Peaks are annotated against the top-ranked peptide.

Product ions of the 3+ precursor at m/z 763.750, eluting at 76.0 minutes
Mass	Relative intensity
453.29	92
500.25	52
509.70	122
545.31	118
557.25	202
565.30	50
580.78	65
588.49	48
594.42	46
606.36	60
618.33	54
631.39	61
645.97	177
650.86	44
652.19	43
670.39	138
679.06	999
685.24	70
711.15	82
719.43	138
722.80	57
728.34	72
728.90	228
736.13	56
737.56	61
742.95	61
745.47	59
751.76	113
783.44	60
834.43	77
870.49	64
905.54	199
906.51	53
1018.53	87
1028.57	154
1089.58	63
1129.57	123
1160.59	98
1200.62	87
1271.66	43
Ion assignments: 500.25 = y4, 557.25 = y5, 670.39 = y6, 783.44 = y7, 870.49 = y8, 1028.57 = y10, 1129.57 = y11, 565.30 = y11 2+, 1200.62 = y12, 1271.66 = y13, 728.34 = y15 2+, 606.36 = b3, 719.43 = b4, 834.43 = b5, 905.54 = b6, 453.29 = b6 2+, 1018.53 = b7, 1089.58 = b8, 545.31 = b8 2+, 1160.59 = b9, 631.39 = b10 2+, 650.86 = b11-H2O 2+, 906.51 = b6 isotope
What it could be:
- (+304.21)-TEALDALAATGTSLLGTSHR (prob. 99%)
Modified residues: a TMTpro tag on the N-terminus
Formula: C91[13C]7H166N26[15N]2O34
Calculated mass: 2288.2297 Da
Intensity explained: 48%
Backbone bonds with an ion: 13 of 19
From protein: Phosphoserine aminotransferase (serC, A0A291QAX7)
Neutral mass: 2288.228 Da

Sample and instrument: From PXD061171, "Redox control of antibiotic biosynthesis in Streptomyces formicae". Sample origin: Streptomyces formicae. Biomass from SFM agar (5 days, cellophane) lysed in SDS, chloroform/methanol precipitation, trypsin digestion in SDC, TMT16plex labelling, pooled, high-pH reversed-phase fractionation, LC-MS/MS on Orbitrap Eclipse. Conditions of this sample: material: whole-cell biomass; medium: SFM agar; time: 5 days growth. Proteins were cut into peptides with trypsin. Acquisition details: instrument Orbitrap Eclipse, fragmentation CID. Fragments were measured at unit resolution, so match them within 0.5 m/z.